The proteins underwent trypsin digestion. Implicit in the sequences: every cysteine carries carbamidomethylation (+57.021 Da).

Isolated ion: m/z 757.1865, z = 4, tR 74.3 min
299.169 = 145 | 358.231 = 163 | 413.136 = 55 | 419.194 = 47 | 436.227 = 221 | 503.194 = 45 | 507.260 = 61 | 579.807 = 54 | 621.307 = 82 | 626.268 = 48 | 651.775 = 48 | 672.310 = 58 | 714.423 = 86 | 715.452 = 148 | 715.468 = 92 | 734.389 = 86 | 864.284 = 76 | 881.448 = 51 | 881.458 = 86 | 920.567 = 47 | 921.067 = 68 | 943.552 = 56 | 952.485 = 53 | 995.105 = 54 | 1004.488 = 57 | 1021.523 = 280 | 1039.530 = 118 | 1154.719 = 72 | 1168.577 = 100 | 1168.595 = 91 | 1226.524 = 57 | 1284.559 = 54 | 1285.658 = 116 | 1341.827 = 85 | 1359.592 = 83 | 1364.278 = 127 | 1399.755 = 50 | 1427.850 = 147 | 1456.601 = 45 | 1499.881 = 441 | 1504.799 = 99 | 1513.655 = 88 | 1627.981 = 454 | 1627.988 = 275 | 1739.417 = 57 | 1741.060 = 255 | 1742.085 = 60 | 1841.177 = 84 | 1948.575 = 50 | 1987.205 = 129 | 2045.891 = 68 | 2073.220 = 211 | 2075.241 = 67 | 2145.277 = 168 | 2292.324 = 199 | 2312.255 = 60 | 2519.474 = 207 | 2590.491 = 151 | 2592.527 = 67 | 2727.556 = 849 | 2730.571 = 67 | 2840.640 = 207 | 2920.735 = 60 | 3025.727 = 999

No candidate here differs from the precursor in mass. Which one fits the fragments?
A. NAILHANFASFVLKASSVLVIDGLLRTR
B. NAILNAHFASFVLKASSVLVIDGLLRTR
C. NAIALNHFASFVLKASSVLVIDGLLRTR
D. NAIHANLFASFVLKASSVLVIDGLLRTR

D

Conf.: confident
Explained peaks: 3025.73 = prec | 2727.56 = y25 | 1499.88 = y14 | 1021.52 = b10-H2O | 1627.99 = y15 | 1741.06 = y16 | 436.23 = b4 | 2840.64 = y26 | 2519.47 = y23 | 2292.32 = y21 | 2145.28 = y20 | 358.23 = y6 2+ | 2590.49 = y24 | 715.45 = y6 | 299.17 = b3 | 1987.21 = y18 | 1364.28 = y25 2+ | 1039.53 = b10 | 1285.66 = b12 | 1168.60 = b11-H2O | 734.39 = b7 | 881.46 = b8 | 1341.83 = y12 | 621.31 = b6 | 921.07 = y17 2+ iso1 | 507.26 = b5 | 943.55 = y8 | 952.49 = b9 | 419.19 = b4-NH3 | 920.57 = y17 2+